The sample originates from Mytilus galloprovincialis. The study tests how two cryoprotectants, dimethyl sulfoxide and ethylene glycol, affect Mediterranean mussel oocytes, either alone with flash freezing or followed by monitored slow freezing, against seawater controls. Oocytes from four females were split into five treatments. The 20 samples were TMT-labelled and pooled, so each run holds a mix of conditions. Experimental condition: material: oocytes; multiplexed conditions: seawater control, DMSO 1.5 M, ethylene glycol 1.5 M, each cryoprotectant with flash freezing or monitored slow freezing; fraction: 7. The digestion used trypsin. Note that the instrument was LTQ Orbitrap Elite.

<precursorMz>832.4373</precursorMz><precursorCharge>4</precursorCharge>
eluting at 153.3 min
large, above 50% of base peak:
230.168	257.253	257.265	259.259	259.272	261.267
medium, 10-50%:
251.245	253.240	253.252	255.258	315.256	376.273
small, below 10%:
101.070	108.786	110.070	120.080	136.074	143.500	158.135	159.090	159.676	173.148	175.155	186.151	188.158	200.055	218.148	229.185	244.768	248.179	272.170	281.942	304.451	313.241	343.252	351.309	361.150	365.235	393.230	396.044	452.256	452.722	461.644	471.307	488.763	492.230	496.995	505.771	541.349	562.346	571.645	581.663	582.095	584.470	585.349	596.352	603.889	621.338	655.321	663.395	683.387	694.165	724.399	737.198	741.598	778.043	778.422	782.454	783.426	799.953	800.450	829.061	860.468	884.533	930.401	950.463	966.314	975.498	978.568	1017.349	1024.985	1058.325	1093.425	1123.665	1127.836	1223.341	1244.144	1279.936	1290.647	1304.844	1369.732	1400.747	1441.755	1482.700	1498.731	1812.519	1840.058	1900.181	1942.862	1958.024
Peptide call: [+229.1629]-IQNQFDK[+229.1629]DFK[+229.1629]DYFGDDTWK[+229.1629] [0.90]
Mods: a TMT 6/10/11-plex tag on the N-terminus, a TMT 6/10/11-plex tag on K7, a TMT 6/10/11-plex tag on K10 and a TMT 6/10/11-plex tag on K19; Elemental formula: C143[13C]16H232N30[15N]4O43; Calculated mass: 3325.7431 Da; Precursor error: -6.9 ppm; Bond coverage: 11 of 18; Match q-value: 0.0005; From protein: VWFD domain-containing protein (MGAL_10B075027, A0A8B6DL53); Position in protein: 1598-1616; Taxon: Mytilus galloprovincialis; Residues the ladder does not order: Q4-F5, K7-D8, F9-F13, G14-D15
Assignments:
| m/z | ion |
|---|---|
| 376.27 | y1+ |
| 562.35 | y2+ |
| 663.40 | y3+ |
| 778.42 | y4+ |
| 950.46 | y6+ |
| 343.25 | b1+ |
| 471.31 | b2+ |
| 585.35 | b3+ |
| 860.47 | b5+ |
| 975.50 | b6+ |
| 724.40 | b8++ |
| 315.26 | a1+ |
| 101.07 | immonium Q |
| 120.08 | immonium F |
| 136.07 | immonium Y |
| 159.09 | immonium W |
| 230.17 | cleaved tag |